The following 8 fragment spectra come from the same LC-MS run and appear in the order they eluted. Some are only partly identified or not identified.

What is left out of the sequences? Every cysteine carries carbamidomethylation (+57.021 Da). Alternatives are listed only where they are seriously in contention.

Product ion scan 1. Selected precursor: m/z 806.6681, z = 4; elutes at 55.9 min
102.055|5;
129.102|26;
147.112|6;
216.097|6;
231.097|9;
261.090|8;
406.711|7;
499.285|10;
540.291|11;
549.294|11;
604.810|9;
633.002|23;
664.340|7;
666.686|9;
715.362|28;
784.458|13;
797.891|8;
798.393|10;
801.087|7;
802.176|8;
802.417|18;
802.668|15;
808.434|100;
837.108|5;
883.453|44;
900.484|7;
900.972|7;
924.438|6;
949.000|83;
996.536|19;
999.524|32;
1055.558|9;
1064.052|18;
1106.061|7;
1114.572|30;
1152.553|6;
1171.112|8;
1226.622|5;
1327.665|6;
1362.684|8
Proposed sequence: KAAEVSEPALTETPAEEATKEEKPVEAIQK [90%]
Error: -2.3 ppm
Neutral mass: 3222.643 Da
Order not shown by the fragments: K1-V5, S6-E7, A15-K23, P24-Q29
Fragment annotation:
102.055|5 "immonium E";
129.102|26 "y_1-H2O";
147.112|6 "y_1";
216.097|6 "n/a";
231.097|9 "internal TE";
261.090|8 "n/a";
406.711|7 "b_8++";
499.285|10 "b_5";
540.291|11 "b_11-H2O++";
549.294|11 "b_11++";
604.810|9 "b_12-H2O++";
633.002|23 "y_17+++";
664.340|7 "b_13++";
666.686|9 "y_18+++";
715.362|28 "b_7";
784.458|13 "y_7";
797.891|8 "n/a";
798.393|10 "n/a";
801.087|7 "n/a";
802.176|8 "precursor-H2O++++";
802.417|18 "precursor-NH3++++";
802.668|15 "precursor-NH3++++ isotope";
808.434|100 "n/a";
837.108|5 "y_23+++";
883.453|44 "b_9";
900.484|7 "y_16++";
900.972|7 "n/a";
924.438|6 "n/a";
949.000|83 "y_17++";
996.536|19 "b_10";
999.524|32 "y_18++";
1055.558|9 "n/a";
1064.052|18 "y_19++";
1106.061|7 "y_20-NH3++";
1114.572|30 "y_20++";
1152.553|6 "n/a";
1171.112|8 "y_21++";
1226.622|5 "b_12";
1327.665|6 "b_13";
1362.684|8 "n/a"

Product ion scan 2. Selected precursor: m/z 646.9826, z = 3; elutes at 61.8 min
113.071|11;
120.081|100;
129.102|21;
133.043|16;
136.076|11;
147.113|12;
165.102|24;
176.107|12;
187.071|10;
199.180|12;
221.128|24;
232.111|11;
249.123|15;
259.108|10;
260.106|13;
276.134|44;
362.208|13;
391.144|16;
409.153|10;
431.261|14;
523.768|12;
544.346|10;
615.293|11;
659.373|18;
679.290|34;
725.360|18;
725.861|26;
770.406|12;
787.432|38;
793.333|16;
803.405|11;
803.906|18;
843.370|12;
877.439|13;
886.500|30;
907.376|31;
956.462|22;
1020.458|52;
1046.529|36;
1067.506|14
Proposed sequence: GEFGVFLESHGDKTPYR [60%]; or none of these [40%]
Neutral mass: 1937.926 Da
Fragment annotation:
113.071|11 "n/a";
120.081|100 "immonium F";
129.102|21 "n/a";
133.043|16 "n/a";
136.076|11 "immonium Y";
147.113|12 "n/a";
165.102|24 "n/a";
176.107|12 "n/a";
187.071|10 "b_2";
199.180|12 "n/a";
221.128|24 "n/a";
232.111|11 "n/a";
249.123|15 "n/a";
259.108|10 "n/a";
260.106|13 "n/a";
276.134|44 "n/a";
362.208|13 "n/a";
391.144|16 "n/a";
409.153|10 "n/a";
431.261|14 "n/a";
523.768|12 "n/a";
544.346|10 "n/a";
615.293|11 "n/a";
659.373|18 "n/a";
679.290|34 "n/a";
725.360|18 "y_12++";
725.861|26 "y_12++ isotope";
770.406|12 "n/a";
787.432|38 "n/a";
793.333|16 "n/a";
803.405|11 "y_14++";
803.906|18 "y_14++ isotope";
843.370|12 "n/a";
877.439|13 "n/a";
886.500|30 "n/a";
907.376|31 "n/a";
956.462|22 "y_8-NH3";
1020.458|52 "n/a";
1046.529|36 "n/a";
1067.506|14 "n/a"
Another precursor seems to contribute: FTCVQDIGNLK (2+, m/z 647.83): y_1 at 147.113, b_2 at 249.123, b_3 at 409.153, y_4 at 431.261, y_5 at 544.346, y_6 at 659.373, y_7 at 787.432, y_8 at 886.500, y_9 at 1046.529

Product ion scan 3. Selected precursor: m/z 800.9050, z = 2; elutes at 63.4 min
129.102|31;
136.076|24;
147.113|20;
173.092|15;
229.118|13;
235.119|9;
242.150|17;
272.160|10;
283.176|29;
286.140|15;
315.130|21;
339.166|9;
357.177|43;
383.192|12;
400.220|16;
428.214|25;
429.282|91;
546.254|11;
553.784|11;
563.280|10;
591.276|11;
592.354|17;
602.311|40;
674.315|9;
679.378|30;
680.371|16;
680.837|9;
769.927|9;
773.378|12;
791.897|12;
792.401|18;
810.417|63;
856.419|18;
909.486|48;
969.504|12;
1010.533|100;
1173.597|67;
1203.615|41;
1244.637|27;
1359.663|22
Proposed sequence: AGLDAYTVMSYPGKK [99%]
Error: -0.8 ppm
Neutral mass: 1599.795 Da
Order not shown by the fragments: A1-L3, S10-Y11, P12-K14
Fragment annotation:
129.102|31 "y_1-H2O";
136.076|24 "immonium Y";
147.113|20 "y_1";
173.092|15 "n/a";
229.118|13 "internal LD";
235.119|9 "n/a";
242.150|17 "b_3";
272.160|10 "n/a";
283.176|29 "internal PGK";
286.140|15 "internal GLD";
315.130|21 "n/a";
339.166|9 "b_4-H2O";
357.177|43 "b_4";
383.192|12 "n/a";
400.220|16 "a_5";
428.214|25 "b_5";
429.282|91 "y_4";
546.254|11 "n/a";
553.784|11 "n/a";
563.280|10 "a_6";
591.276|11 "b_6";
592.354|17 "n/a";
602.311|40 "n/a";
674.315|9 "b_7-H2O";
679.378|30 "y_6";
680.371|16 "n/a";
680.837|9 "n/a";
769.927|9 "n/a";
773.378|12 "b_8-H2O";
791.897|12 "precursor-H2O++";
792.401|18 "precursor-H2O++ isotope";
810.417|63 "y_7";
856.419|18 "n/a";
909.486|48 "y_8";
969.504|12 "n/a";
1010.533|100 "y_9";
1173.597|67 "y_10";
1203.615|41 "n/a";
1244.637|27 "y_11";
1359.663|22 "y_12"

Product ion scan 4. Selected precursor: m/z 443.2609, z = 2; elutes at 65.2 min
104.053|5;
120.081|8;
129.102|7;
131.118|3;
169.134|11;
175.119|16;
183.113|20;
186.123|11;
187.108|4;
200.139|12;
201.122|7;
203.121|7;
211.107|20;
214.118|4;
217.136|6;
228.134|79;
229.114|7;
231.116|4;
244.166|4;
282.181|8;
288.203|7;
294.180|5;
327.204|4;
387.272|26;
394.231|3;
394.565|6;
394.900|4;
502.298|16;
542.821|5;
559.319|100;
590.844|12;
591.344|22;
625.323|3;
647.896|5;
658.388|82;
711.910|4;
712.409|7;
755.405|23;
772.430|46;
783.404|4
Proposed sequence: LNVGDVLR [99%]
Error: -0.8 ppm
Neutral mass: 884.507 Da
Order not shown by the fragments: none
Fragment annotation:
104.053|5 "n/a";
120.081|8 "n/a";
129.102|7 "n/a";
131.118|3 "n/a";
169.134|11 "n/a";
175.119|16 "y_1";
183.113|20 "n/a";
186.123|11 "internal NV-CO";
187.108|4 "n/a";
200.139|12 "a_2";
201.122|7 "n/a";
203.121|7 "n/a";
211.107|20 "b_2-NH3";
214.118|4 "internal NV";
217.136|6 "n/a";
228.134|79 "b_2";
229.114|7 "n/a";
231.116|4 "n/a";
244.166|4 "n/a";
282.181|8 "n/a";
288.203|7 "y_2";
294.180|5 "n/a";
327.204|4 "b_3";
387.272|26 "y_3";
394.231|3 "n/a";
394.565|6 "n/a";
394.900|4 "n/a";
502.298|16 "y_4";
542.821|5 "n/a";
559.319|100 "y_5";
590.844|12 "n/a";
591.344|22 "n/a";
625.323|3 "n/a";
647.896|5 "n/a";
658.388|82 "y_6";
711.910|4 "n/a";
712.409|7 "n/a";
755.405|23 "y_7-NH3";
772.430|46 "y_7";
783.404|4 "n/a"

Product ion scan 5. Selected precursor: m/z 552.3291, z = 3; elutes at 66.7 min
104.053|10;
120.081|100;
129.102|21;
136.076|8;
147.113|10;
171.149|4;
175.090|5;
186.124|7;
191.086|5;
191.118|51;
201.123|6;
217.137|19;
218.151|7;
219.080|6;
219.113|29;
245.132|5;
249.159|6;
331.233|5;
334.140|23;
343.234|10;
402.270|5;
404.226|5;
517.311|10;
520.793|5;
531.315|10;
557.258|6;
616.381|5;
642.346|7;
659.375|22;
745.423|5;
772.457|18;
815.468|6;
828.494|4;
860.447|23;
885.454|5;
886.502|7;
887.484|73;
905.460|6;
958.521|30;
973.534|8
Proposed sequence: none found
Neutral mass: 1653.965 Da
Some peaks fit a peptide that may have been co-isolated: FADLQEALAK (2+, m/z 553.30): y_1 at 147.113, y_2 at 218.151, b_2 at 219.113, y_3 at 331.233, b_3 at 334.140, y_4 at 402.270, y_5 at 531.315, y_6 at 659.375, y_7 at 772.457, y_8 at 887.484, y_9 at 958.521

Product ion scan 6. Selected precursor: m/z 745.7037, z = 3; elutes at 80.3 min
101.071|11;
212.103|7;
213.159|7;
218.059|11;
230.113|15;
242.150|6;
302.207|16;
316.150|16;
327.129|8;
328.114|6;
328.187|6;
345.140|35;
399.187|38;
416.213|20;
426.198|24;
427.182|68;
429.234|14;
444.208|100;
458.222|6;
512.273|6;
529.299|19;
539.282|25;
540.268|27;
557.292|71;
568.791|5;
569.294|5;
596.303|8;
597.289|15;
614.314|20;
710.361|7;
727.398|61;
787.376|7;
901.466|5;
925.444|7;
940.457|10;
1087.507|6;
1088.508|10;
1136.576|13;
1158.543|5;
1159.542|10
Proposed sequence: IGTCGGLQPNTPVGTFICSQK [60%]; or none of these [40%]
Neutral mass: 2234.089 Da
Fragment annotation:
101.071|11 "immonium Q";
212.103|7 "n/a";
213.159|7 "n/a";
218.059|11 "n/a";
230.113|15 "n/a";
242.150|6 "n/a";
302.207|16 "n/a";
316.150|16 "n/a";
327.129|8 "n/a";
328.114|6 "n/a";
328.187|6 "n/a";
345.140|35 "n/a";
399.187|38 "n/a";
416.213|20 "n/a";
426.198|24 "n/a";
427.182|68 "n/a";
429.234|14 "n/a";
444.208|100 "n/a";
458.222|6 "n/a";
512.273|6 "n/a";
529.299|19 "n/a";
539.282|25 "n/a";
540.268|27 "n/a";
557.292|71 "n/a";
568.791|5 "y_10++";
569.294|5 "y_10++ isotope";
596.303|8 "n/a";
597.289|15 "n/a";
614.314|20 "n/a";
710.361|7 "n/a";
727.398|61 "n/a";
787.376|7 "b_8";
901.466|5 "n/a";
925.444|7 "n/a";
940.457|10 "y_8";
1087.507|6 "n/a";
1088.508|10 "n/a";
1136.576|13 "y_10";
1158.543|5 "n/a";
1159.542|10 "n/a"

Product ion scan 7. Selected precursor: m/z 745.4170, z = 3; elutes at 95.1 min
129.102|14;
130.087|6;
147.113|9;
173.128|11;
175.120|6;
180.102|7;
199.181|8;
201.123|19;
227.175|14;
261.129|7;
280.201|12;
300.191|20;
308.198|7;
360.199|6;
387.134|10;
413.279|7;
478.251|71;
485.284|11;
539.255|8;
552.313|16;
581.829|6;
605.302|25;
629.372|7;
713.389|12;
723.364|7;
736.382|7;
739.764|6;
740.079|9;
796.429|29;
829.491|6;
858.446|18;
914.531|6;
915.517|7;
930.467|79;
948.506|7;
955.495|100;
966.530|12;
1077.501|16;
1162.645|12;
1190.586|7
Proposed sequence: ILVNPIDNSITVPGGDNVQLR [90%]
Error: +10.1 ppm
Neutral mass: 2233.229 Da
Order not shown by the fragments: V3-S9, I10-V12, G14-D16, N17-L20
Fragment annotation:
129.102|14 "n/a";
130.087|6 "n/a";
147.113|9 "n/a";
173.128|11 "n/a";
175.120|6 "y_1";
180.102|7 "n/a";
199.181|8 "a_2";
201.123|19 "n/a";
227.175|14 "b_2";
261.129|7 "n/a";
280.201|12 "n/a";
300.191|20 "n/a";
308.198|7 "n/a";
360.199|6 "n/a";
387.134|10 "n/a";
413.279|7 "n/a";
478.251|71 "y_9++";
485.284|11 "n/a";
539.255|8 "n/a";
552.313|16 "n/a";
581.829|6 "n/a";
605.302|25 "n/a";
629.372|7 "y_5";
713.389|12 "n/a";
723.364|7 "n/a";
736.382|7 "n/a";
739.764|6 "n/a";
740.079|9 "n/a";
796.429|29 "n/a";
829.491|6 "n/a";
858.446|18 "y_8";
914.531|6 "n/a";
915.517|7 "n/a";
930.467|79 "n/a";
948.506|7 "b_9-H2O";
955.495|100 "y_9";
966.530|12 "b_9";
1077.501|16 "n/a";
1162.645|12 "b_11-H2O";
1190.586|7 "n/a"

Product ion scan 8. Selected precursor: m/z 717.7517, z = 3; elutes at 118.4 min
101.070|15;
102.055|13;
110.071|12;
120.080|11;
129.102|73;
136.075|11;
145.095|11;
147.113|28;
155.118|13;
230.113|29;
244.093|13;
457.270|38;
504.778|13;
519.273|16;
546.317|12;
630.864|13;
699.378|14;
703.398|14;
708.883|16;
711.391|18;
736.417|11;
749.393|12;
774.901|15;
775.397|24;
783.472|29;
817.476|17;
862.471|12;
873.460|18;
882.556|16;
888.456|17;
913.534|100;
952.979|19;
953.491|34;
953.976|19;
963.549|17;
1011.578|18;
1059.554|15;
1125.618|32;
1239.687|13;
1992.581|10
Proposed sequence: KVSLANVAVENIPALLDKEK [90%]
Error: +1.0 ppm
Neutral mass: 2150.233 Da
Order not shown by the fragments: K1-L4, A5-A8, P13-L16, D17-E19
Fragment annotation:
101.070|15 "n/a";
102.055|13 "immonium E";
110.071|12 "n/a";
120.080|11 "n/a";
129.102|73 "y_1-H2O";
136.075|11 "n/a";
145.095|11 "n/a";
147.113|28 "y_1";
155.118|13 "n/a";
230.113|29 "n/a";
244.093|13 "n/a";
457.270|38 "y_8++";
504.778|13 "n/a";
519.273|16 "y_4";
546.317|12 "n/a";
630.864|13 "n/a";
699.378|14 "n/a";
703.398|14 "n/a";
708.883|16 "n/a";
711.391|18 "y_13-H2O++";
736.417|11 "n/a";
749.393|12 "n/a";
774.901|15 "n/a";
775.397|24 "n/a";
783.472|29 "b_8";
817.476|17 "n/a";
862.471|12 "y_16++";
873.460|18 "n/a";
882.556|16 "b_9";
888.456|17 "n/a";
913.534|100 "y_8";
952.979|19 "n/a";
953.491|34 "n/a";
953.976|19 "n/a";
963.549|17 "n/a";
1011.578|18 "b_10";
1059.554|15 "n/a";
1125.618|32 "b_11";
1239.687|13 "n/a";
1992.581|10 "n/a"

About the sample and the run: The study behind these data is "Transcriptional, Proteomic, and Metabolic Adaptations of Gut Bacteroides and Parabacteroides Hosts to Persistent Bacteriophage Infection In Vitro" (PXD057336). Protease for the digest: trypsin. For these measurements the instrument was Orbitrap Exploris 480 and fragmentation was done by HCD.